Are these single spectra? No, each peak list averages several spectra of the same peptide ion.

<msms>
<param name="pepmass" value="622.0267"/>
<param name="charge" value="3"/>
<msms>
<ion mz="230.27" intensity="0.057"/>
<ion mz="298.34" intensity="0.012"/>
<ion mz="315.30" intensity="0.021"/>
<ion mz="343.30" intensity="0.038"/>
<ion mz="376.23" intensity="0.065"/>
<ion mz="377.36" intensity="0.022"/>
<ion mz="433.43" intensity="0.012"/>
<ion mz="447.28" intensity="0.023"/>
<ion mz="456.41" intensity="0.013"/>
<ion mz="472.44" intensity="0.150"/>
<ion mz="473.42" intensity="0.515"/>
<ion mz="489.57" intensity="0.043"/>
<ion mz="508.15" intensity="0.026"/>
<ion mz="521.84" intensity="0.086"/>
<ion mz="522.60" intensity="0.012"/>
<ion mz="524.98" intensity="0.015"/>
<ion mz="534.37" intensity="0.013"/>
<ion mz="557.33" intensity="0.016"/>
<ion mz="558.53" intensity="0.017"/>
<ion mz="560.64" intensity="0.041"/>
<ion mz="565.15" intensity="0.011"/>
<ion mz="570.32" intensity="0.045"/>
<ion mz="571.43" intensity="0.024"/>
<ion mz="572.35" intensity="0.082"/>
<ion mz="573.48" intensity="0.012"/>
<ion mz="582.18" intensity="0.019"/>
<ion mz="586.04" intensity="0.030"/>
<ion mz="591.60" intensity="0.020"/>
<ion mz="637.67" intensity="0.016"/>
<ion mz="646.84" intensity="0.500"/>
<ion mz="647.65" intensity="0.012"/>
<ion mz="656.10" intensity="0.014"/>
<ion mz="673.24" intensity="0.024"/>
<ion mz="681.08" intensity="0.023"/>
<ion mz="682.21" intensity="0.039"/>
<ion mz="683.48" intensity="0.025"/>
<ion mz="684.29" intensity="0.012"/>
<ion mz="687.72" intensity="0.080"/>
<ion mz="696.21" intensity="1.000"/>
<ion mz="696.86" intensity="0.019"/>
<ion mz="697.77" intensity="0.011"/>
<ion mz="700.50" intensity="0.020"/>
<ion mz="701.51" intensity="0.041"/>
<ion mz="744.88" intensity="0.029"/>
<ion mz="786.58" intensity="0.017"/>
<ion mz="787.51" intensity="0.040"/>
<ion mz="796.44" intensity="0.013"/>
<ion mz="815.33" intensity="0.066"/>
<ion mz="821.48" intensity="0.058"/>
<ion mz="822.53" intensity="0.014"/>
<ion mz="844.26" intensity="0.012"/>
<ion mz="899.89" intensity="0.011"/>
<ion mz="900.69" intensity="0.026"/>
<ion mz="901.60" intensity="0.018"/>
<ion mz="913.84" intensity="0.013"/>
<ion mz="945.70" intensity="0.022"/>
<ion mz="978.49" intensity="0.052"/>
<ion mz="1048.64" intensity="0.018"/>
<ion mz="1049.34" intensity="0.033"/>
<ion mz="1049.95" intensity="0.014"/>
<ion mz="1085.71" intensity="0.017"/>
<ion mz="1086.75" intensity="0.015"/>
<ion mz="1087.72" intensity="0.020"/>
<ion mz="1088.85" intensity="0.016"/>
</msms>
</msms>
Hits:
  [TMT6plex]-IVMELYANEVPK[TMT6plex]	very high
Formula: C80[13C]8H144N16[15N]2O23S
Calculated mass: 1863.0582 Da
Share of listed intensity explained: 63%
Order taken from the database: V2-Y6, A7-N8
Fragment annotation:
315.30: a(1)+
343.30: b(1)+
376.23: y(1)+
377.36: y(1)+ iso1
473.42: y(2)+
572.35: y(3)+
573.48: y(3)+ iso1
646.84: b(9)++ or y(9)++
683.48: y(4)-H2O+
684.29: y(4)-H2O+ iso1
696.21: b(10)++
701.51: y(4)+
744.88: b(11)++
978.49: b(6)+

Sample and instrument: Sample species: Zea mays. Acquired with CID fragmentation. Fragments were measured at unit resolution, so match them within 0.5 m/z.